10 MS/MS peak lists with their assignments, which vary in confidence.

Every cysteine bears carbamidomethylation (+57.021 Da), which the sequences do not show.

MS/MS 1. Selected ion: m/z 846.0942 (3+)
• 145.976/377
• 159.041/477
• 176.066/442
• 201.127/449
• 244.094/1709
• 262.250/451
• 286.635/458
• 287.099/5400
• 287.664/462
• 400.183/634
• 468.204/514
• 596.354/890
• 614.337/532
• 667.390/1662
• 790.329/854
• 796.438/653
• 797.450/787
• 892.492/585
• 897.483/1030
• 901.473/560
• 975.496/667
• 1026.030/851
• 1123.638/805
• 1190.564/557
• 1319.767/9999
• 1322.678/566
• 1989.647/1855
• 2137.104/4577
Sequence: [+43.0058]-DQLSTFSEEHPVLLTEAPLNPR (uncertain)
Ion assignments: 159.041: b1, 287.099: b2, 400.183: b3, 596.354: y5, 667.390: y6, 796.438: y7, 897.483: y8, 901.473: y16++, 1123.638: y10, 1319.767: y12, 2137.104: y19

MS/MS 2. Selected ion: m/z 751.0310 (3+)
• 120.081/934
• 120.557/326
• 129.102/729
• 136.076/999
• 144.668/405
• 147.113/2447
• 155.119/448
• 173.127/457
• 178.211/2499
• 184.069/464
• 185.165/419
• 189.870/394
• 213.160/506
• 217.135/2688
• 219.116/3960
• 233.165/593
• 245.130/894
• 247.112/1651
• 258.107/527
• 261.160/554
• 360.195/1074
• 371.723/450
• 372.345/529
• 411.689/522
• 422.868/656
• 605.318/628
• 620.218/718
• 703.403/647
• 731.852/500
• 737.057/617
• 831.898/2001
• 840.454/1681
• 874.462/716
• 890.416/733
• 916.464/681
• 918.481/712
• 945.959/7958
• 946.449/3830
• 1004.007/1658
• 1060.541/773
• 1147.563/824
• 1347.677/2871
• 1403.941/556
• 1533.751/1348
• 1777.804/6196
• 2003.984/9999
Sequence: M[+15.9949]VILDEADSMTEGAQQALRR as its M+1 isotope (probable)
Calculated monoisotopic mass: 2249.0780 Da
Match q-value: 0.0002
Ion assignments: 185.165: internal VI-CO, 213.160: internal VI, 219.116: a2, 247.112: b2, 258.107: internal EGA, 360.195: b3, 731.852: y13++, 831.898: y15++, 945.959: y17++, 1347.677: y12, 1533.751: y14, 1777.804: y16, 2003.984: y18

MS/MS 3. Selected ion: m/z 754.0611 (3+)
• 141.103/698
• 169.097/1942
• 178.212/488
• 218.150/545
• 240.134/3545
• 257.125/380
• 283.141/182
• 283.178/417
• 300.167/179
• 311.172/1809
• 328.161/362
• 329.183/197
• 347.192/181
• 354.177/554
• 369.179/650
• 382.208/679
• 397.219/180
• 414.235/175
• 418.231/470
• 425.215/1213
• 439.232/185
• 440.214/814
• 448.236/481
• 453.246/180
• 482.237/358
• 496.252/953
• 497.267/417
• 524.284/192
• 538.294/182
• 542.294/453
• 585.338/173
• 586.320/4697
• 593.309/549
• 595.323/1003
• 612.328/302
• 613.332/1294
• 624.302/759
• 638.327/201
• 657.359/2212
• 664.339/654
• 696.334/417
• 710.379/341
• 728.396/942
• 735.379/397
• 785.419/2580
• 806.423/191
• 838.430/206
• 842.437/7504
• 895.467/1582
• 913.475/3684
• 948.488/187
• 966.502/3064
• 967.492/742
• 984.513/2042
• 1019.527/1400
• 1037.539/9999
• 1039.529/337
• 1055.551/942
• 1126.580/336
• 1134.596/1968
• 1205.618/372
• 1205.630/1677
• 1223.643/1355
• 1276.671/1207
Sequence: IGSGVGAAPAGGAAPAAAAGGAAPAAEAK (secure)
Calculated monoisotopic mass: 2259.1608 Da
Precursor mass error: +0.3 ppm
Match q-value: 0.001
Ion assignments: 141.103: internal AP-CO, 169.097: internal AP, 218.150: y2, 240.134: b3-H2O, 257.125: internal AGGA, 283.141: internal PAGG, 311.172: internal AAPA, 329.183: y7++, 347.192: y3, 354.177: internal PAGGA, 369.179: internal PAAE, 382.208: internal PAAAA, 414.235: b5, 418.231: y4, 425.215: internal PAGGAA, 439.232: internal PAAAAG, 440.214: internal PAAEA, 448.236: y11-H2O++, 453.246: b6-H2O, 524.284: b7-H2O, 542.294: b7, 585.338: a8, 586.320: y6, 595.323: b8-H2O, 612.328: y15++, 613.332: b8, 657.359: y7, 710.379: b9, 728.396: y8, 785.419: y9, 842.437: y10, 895.467: b12, 913.475: y11, 948.488: b13-H2O, 966.502: b13, 967.492: y12-NH3, 984.513: y12, 1019.527: b14-H2O, 1037.539: b14, 1055.551: y13, 1126.580: y14, 1134.596: b15, 1205.630: b16, 1223.643: y15, 1276.671: b17

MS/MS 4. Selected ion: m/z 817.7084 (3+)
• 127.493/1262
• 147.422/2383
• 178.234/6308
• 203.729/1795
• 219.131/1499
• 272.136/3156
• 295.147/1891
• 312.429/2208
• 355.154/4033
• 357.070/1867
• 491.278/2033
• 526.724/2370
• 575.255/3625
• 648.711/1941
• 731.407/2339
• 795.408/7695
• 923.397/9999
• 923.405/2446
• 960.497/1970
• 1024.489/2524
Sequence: RN[+0.9840]GHNEVDEPMFTQPLM[+15.9949]YQK (favoured)
Ion assignments: 272.136: b2, 355.154: b6++, 526.724: b9++, 575.255: b10++, 731.407: y6-CH4SO, 795.408: y6, 923.397: b8

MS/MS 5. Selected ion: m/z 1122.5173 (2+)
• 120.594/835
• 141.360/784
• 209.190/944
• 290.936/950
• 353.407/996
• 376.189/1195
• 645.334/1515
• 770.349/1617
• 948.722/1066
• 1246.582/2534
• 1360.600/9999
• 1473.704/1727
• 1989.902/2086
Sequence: VQEFEHINGYYSMPEMIR as its M+1 isotope (uncertain)
Ion assignments: 645.334: y5, 770.349: b6, 1246.582: y10, 1360.600: y11, 1473.704: y12

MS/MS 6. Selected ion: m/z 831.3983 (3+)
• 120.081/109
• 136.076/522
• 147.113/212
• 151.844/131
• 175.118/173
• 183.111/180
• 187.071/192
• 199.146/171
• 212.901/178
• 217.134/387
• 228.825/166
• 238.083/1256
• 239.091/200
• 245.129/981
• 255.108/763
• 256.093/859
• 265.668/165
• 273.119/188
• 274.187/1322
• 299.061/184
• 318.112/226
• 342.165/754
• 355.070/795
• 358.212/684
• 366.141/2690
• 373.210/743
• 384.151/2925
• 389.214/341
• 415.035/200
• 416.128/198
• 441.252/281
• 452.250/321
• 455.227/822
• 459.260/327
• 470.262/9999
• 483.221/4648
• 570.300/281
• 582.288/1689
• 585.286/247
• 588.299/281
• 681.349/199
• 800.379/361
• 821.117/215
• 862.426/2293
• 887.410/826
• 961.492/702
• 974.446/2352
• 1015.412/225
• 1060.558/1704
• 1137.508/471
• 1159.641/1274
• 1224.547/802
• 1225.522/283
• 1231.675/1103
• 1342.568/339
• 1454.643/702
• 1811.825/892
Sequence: GN[-17.0265]TQVVVPFLTESYSSSQDPPEK (uncertain); or GNTQ[-17.0265]VVVPFLTESYSSSQDPPEK (outside chance)
Positional isomers that this scan does not fully resolve.
Ion assignments for the leading candidate: 120.081: imm. F, 136.076: imm. Y, 147.113: y1, 199.146: internal VV, 217.134: internal PF-CO, 238.083: b3-H2O, 245.129: internal PF, 256.093: b3, 358.212: internal PFL, 366.141: b4-H2O, 373.210: y3, 384.151: b4, 452.250: y4-H2O, 455.227: a5, 459.260: internal PFLT, 470.262: y4, 483.221: b5, 582.288: b6, 585.286: y5, 588.299: internal PFLTE, 681.349: b7, 800.379: y7, 887.410: y8, 974.446: y9, 1137.508: y10, 1224.547: y11, 1454.643: y13, 1811.825: y16

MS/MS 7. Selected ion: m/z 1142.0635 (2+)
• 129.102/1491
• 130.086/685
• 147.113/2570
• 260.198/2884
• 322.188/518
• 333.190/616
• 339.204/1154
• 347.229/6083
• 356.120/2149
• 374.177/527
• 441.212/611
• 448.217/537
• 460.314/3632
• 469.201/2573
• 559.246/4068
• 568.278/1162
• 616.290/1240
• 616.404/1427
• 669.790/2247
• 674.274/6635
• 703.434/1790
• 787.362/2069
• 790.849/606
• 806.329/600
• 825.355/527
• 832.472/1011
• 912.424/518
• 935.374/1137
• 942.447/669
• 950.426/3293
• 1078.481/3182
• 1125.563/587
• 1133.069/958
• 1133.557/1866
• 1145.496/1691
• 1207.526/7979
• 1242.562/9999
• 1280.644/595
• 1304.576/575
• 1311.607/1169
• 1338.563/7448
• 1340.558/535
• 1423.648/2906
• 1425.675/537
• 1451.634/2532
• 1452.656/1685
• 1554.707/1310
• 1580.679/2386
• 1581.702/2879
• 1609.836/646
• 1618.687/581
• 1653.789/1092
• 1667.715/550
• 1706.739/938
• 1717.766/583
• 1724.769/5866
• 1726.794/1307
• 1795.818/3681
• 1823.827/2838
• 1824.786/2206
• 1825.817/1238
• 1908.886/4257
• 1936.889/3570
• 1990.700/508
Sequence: TREGN[+0.9840]DLYQEMIESGVISLK (probable)
Calculated monoisotopic mass: 2282.1100 Da
Precursor mass error: +1.1 ppm
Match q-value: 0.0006
Ion assignments: 129.102: y1-H2O, 130.086: y1-NH3, 147.113: y1, 260.198: y2, 347.229: y3, 374.177: internal EMI, 460.314: y4, 559.246: b5, 616.404: y6, 669.790: b11++, 674.274: b6, 703.434: y7, 787.362: b7, 790.849: b13++, 825.355: b14-H2O++, 832.472: y8, 912.424: b16++, 950.426: b8, 1078.481: b9, 1133.069: precursor-H2O++, 1133.557: precursor-NH3++, 1207.526: b10, 1338.563: b11, 1423.648: a12, 1451.634: b12, 1580.679: b13, 1609.836: y14, 1667.715: b14, 1706.739: b15-H2O, 1724.769: b15, 1795.818: a16, 1823.827: b16, 1936.889: b17

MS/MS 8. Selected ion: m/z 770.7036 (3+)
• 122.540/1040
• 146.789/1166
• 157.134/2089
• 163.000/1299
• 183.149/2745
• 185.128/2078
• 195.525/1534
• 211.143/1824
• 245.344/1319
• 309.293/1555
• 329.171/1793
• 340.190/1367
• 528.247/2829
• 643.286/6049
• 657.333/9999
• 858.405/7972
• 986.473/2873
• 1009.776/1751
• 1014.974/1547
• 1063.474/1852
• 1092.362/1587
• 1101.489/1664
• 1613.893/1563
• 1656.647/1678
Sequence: IAPLEQDKQGEN[+0.9840]QSNPQQER (probable)
Calculated monoisotopic mass: 2309.0884 Da
Precursor mass error: +0.3 ppm
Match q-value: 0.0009
Ion assignments: 157.134: a2, 183.149: internal PL-CO, 185.128: b2, 211.143: internal PL, 329.171: y5++, 340.190: internal PLE, 657.333: y5, 858.405: y7, 986.473: y8, 1014.974: y17++, 1063.474: y18++, 1101.489: y9

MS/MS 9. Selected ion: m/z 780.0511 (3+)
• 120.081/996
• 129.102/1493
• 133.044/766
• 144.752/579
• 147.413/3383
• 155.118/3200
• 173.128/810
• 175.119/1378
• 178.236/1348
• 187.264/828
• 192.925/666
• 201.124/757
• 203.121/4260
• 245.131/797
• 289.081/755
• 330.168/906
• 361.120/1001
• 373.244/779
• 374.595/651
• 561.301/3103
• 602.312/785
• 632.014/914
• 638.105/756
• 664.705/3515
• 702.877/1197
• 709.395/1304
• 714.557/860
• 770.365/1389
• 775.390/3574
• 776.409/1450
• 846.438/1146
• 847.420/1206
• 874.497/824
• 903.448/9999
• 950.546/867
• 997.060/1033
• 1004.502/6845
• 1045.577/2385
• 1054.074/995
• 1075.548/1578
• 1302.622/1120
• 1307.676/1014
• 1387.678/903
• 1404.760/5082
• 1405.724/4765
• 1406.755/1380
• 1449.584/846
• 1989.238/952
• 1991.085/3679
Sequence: ISSINSLSAVCEATGADVSEVAR as its M+2 isotope (probable)
Calculated monoisotopic mass: 2335.1326 Da
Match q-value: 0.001
Ion assignments: 133.044: imm. C(cam), 173.128: a2, 175.119: y1, 201.124: b2, 361.120: internal CEA, 561.301: y5, 602.312: b6, 775.390: y7, 846.438: y8, 903.448: y9, 1004.502: y10, 1075.548: y11

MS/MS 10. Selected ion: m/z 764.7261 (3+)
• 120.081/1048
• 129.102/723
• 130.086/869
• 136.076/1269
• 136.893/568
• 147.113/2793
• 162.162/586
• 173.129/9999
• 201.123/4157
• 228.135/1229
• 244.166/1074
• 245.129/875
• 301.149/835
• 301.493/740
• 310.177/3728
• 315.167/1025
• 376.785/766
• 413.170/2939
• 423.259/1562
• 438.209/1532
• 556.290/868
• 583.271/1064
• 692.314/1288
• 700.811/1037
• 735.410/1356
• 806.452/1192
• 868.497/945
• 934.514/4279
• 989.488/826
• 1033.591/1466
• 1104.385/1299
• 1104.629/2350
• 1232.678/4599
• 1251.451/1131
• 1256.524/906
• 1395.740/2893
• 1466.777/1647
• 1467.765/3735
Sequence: SINPDEAVAYGAAVQAAILHGD[-18.0106]K (probable)
Calculated monoisotopic mass: 2291.1546 Da
Precursor mass error: +0.8 ppm
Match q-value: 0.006
Ion assignments: 129.102: y1-H2O, 130.086: y1-NH3, 136.076: imm. Y, 147.113: y1, 173.129: a2, 201.123: b2, 228.135: internal IN, 301.149: y3, 315.167: b3, 413.170: internal PDEA, 438.209: y4, 583.271: internal PDEAVA, 735.410: y7, 806.452: y8, 934.514: y9, 1033.591: y10, 1104.629: y11, 1232.678: y13, 1395.740: y14, 1466.777: y15

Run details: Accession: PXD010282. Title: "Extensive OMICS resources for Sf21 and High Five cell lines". Species in the dataset: Spodoptera frugiperda and Trichoplusia ni. Enzymatic digestion was performed using trypsin. Fragments with a clear isotope pattern were recalculated as singly charged ions.